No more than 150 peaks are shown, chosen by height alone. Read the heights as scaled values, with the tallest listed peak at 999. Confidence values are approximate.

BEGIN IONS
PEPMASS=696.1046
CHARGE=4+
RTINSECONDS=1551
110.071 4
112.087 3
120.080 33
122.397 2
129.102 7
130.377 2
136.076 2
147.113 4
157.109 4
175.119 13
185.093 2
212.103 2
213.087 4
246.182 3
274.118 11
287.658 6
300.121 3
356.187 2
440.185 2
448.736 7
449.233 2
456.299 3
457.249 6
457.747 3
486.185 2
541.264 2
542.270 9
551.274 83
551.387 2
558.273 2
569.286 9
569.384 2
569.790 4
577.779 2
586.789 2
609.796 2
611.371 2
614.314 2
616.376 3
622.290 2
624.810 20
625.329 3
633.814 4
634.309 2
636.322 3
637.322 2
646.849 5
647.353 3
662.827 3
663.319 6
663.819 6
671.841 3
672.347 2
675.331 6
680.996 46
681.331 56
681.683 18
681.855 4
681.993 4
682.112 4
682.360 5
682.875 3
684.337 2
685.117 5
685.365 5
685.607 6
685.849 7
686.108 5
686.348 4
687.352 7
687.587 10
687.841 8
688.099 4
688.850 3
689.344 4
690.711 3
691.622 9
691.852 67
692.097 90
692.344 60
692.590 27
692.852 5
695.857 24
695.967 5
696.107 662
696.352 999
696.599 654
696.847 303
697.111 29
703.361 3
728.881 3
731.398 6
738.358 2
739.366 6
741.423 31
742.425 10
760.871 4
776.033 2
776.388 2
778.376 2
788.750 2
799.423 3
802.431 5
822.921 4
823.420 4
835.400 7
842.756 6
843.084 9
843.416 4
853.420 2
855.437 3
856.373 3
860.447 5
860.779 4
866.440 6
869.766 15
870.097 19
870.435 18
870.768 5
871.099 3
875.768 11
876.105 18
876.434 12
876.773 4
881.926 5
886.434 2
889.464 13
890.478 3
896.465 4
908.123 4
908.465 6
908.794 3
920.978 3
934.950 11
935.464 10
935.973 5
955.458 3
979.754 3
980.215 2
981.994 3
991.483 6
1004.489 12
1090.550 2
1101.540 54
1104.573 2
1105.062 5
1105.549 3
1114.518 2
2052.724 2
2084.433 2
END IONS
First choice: RVSLIGDFNGWNRESHPLERNER
ID confidence: 99%
Alternatives: none in contention
Molecular formula: C119H185N41O37
Precursor error: +1.4 ppm
Intensity explained: 85%
Bonds covered: 13 of 22
Source protein: 1,4-alpha-glucan branching enzyme (Amuc_1751, B2UML3)
Organism: Akkermansia muciniphila
Measured neutral mass: 2780.389 Da
Order not shown by the fragments: S3-L4, G6-D7, F8-R13, P17-L18, N21-E22
Peak labels:
110.07: imm. H
112.09: imm. R-NH3
120.08: b2-NH3++
157.11: y1-H2O
175.12: y1
287.66: y4++
448.74: y7-NH3++
449.23: y7-NH3++ isotope
456.30: b4
457.25: y7++
457.75: y7++ isotope
569.29: y9++
569.38: b5
569.79: y9++ isotope
614.31: b11-H2O++
624.81: y10-H2O++
633.81: y10++
671.84: b12-NH3++
672.35: b12-NH3++ isotope
681.00: y16+++
681.33: y16+++ isotope
691.85: precursor-NH3++++
692.10: precursor-NH3++++ isotope
692.34: precursor-NH3++++ 2nd isotope
692.59: precursor-NH3++++ 3rd isotope
696.11: precursor++++
696.35: precursor++++ isotope
696.60: precursor++++ 2nd isotope
696.85: precursor++++ 3rd isotope
703.36: y5
738.36: y18+++
741.42: b7
742.43: b7 isotope
776.03: y19+++
788.75: b20+++
799.42: y6-NH3
822.92: b14++
823.42: b14++ isotope
842.76: y21+++
843.08: y21+++ isotope
843.42: y21+++ 2nd isotope
853.42: y13-NH3++
866.44: b15++
869.77: b22+++
870.10: b22+++ isotope
870.44: b22+++ 2nd isotope
870.77: b22+++ 3rd isotope
875.77: y22+++
876.11: y22+++ isotope
876.43: y22+++ 2nd isotope
876.77: y22+++ 3rd isotope
881.93: y14-NH3++
896.47: y7-NH3
934.95: b16++
1104.57: b19++
Another precursor seems to contribute: GSFPDSADLQEVK, charge 2, m/z 696.84; its peaks: y1 147.11, y2 246.18, y6 731.40, y7 802.43, y8 889.46, y9 1004.49, y10 1101.54

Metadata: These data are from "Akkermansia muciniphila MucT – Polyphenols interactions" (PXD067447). Sample from Akkermansia muciniphila ATCC BAA-835. Conditions of this sample: strain: MucT (ATCC BAA-835); material: cells; medium: basal medium; treatment: vehicle control; time: 21 h. Protein cleavage by trypsin. The fragmentation method was HCD, and the measurements were made on Orbitrap Exploris 480.